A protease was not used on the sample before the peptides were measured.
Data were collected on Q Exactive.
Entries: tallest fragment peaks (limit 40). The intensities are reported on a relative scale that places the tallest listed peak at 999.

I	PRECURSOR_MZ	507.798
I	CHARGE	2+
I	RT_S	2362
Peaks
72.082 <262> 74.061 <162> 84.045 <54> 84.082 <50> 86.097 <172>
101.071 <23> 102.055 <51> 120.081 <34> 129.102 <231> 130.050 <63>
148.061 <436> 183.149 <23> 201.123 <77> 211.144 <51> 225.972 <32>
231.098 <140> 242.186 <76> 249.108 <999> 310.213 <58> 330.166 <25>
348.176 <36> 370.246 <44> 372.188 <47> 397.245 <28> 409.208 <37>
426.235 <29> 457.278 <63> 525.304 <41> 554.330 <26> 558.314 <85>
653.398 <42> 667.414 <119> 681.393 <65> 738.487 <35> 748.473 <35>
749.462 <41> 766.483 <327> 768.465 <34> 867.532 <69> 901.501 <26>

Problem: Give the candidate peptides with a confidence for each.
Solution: LKQSPLVTE - near certain, 99%

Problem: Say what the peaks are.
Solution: imm(V) at 72.082 | imm(T) at 74.061 | imm(E-H2O) at 84.045 | imm(K-NH3) at 84.082 | imm(L/I) at 86.097 | imm(Q) at 101.071 | imm(E) at 102.055 | y1-H2O at 130.050 | y1 at 148.061 | internal PL-CO at 183.149 | internal VT at 201.123 | internal PL at 211.144 | y2-H2O at 231.098 | b2 at 242.186 | y2 at 249.108 | internal PLV at 310.213 | y3-H2O at 330.166 | y3 at 348.176 | b3 at 370.246 | internal SPLV at 397.245 | internal QSPL at 426.235 | b4 at 457.278 | b5 at 554.330 | y5 at 558.314 | b6 at 667.414 | a7 at 738.487 | b7-H2O at 748.473 | b7-NH3 at 749.462 | b7 at 766.483 | b8 at 867.532 | y8 at 901.501

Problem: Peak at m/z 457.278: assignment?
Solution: The ion b4 gives the peak at m/z 457.278; it corresponds to the first 4 residues (LKQS), charge 1+.

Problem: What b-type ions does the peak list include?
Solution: b2, b3, b4, b5, b6, b7 and b8.